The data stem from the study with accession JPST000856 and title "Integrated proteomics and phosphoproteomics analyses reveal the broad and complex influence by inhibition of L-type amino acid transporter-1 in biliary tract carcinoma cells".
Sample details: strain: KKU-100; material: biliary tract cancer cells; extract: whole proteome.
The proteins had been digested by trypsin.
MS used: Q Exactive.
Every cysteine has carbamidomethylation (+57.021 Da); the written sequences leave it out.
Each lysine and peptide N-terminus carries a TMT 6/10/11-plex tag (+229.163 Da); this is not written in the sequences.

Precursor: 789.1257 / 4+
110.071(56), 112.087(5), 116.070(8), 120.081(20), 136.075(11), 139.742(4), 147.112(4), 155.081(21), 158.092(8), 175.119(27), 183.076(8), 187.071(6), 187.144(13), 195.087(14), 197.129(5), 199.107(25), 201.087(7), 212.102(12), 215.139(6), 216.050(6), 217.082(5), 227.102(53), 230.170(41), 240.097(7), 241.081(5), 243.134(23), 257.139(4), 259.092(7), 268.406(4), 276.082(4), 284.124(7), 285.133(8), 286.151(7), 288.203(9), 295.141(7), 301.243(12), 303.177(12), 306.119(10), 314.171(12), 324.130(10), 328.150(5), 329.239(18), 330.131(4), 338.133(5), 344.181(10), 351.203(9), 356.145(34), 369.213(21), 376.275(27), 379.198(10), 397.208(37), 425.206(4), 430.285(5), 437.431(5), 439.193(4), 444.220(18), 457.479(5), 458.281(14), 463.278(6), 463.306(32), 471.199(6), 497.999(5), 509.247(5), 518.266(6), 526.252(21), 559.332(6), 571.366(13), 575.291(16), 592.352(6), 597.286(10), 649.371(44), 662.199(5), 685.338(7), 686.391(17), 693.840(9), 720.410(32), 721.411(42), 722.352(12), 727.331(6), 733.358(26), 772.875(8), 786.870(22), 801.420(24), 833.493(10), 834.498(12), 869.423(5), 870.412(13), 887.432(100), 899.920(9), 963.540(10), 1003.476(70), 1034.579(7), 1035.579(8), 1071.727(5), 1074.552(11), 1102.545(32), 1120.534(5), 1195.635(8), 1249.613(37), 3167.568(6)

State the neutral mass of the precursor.
3152.474 Da [(m/z − 1.00728) × 4].

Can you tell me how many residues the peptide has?
A total of 27 residues.

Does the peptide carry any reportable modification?
Modifications to report: none.

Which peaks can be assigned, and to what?
m/z 110.071: imm. H
m/z 112.087: imm. R-17
m/z 120.081: imm. F
m/z 155.081: int PG
m/z 158.092: y1-17
m/z 175.119: y1
m/z 187.071: int GE
m/z 195.087: int HG
m/z 199.107: int EP-28
m/z 212.102: int PGG
m/z 215.139: int EL-28
m/z 227.102: int EP
m/z 230.170: intact tag
m/z 241.081: int EE-18
m/z 243.134: int EL
m/z 257.139: int FH-28
m/z 259.092: int EE
m/z 284.124: int GEP
m/z 285.133: int FH
m/z 286.151: y2-17
m/z 301.243: a1
m/z 303.177: y2
m/z 306.119: int HGE-18
m/z 324.130: int HGE
m/z 329.239: b1
m/z 338.133: int EPE-18
m/z 356.145: int EPE
m/z 397.208: int ELPG
m/z 430.285: a2
m/z 444.220: y9^2
m/z 458.281: b2
m/z 471.199: int FHGE
m/z 518.266: y4
m/z 571.366: b3
m/z 575.291: y5
m/z 686.391: b4
m/z 693.840: b10^2
m/z 722.352: b11^2
m/z 733.358: y7
m/z 786.870: b12^2
m/z 801.420: b5
m/z 869.423: y9-18
m/z 870.412: y9-17
m/z 887.432: y9
m/z 899.920: b14^2
m/z 1003.476: b7
m/z 1074.552: a8
m/z 1102.545: b8
m/z 1249.613: b9

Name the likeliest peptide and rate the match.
{"VELDDSDVFHGEPEPEELPGGTGSQQR": 0.99}

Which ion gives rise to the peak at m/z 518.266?
It is y4 at m/z 518.266: the last 4 residues (SQQR), charge 1+.

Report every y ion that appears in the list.
y1, y2, y4, y5, y7 and y9.

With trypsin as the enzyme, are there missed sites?
Missed sites: 0.